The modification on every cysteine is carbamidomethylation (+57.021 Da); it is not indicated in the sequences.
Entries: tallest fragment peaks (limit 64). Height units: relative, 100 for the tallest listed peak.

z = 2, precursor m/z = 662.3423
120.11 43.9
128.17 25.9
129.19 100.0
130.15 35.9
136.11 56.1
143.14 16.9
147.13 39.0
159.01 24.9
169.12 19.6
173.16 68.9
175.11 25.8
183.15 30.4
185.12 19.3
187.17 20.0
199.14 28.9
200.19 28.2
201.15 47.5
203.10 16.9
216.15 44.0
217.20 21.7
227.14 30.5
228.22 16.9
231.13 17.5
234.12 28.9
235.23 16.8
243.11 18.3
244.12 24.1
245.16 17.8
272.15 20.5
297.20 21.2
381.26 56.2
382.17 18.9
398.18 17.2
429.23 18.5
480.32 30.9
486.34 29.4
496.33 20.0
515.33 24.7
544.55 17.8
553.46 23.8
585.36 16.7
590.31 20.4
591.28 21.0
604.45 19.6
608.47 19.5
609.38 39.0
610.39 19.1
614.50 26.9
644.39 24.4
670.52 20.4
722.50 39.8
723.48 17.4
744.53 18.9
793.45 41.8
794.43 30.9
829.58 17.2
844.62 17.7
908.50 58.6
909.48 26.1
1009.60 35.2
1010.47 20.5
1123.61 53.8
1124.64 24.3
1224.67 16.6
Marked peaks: 147.13 = y1 +K; 234.12 = y2 +S; 381.26 = y3 +F; 480.32 = y4 +V; 609.38 = y5 +E; 722.50 = y6 +L; 793.45 = y7 +A; 908.50 = y8 +D; 1009.60 = y9 +T; 1123.61 = y10 +N; 1224.67 = y11 +T; 201.15 = b2 +VT; 129.19 = y1-H2O; 216.15 = y2-H2O; 183.15 = b2-H2O; 297.20 = b3-H2O; 398.18 = b4-H2O; 585.36 = b6-NH3; 173.16 = a2; 120.11 = Imm-F; 382.17 = y3 13C; 610.39 = y5 13C; 723.48 = y6 13C; 909.48 = y8 13C; 1010.47 = y9 13C; 1124.64 = y10 13C
Top hit: VTNTDALEVFSK
Confidence: 99%
Mods: none | Chemical formula: C58H94N14O21 | Calculated mass: 1322.6718 Da | Share of listed intensity explained: 52%

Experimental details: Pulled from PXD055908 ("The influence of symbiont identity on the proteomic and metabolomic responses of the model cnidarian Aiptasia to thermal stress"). Species of origin: Exaiptasia diaphana. Sample conditions: material: host tissue fraction (symbionts removed). The peptides result from digestion with trypsin. Instrument = Orbitrap Fusion Lumos; fragmentation = HCD. MS2 resolution: low (0.5 m/z tolerance).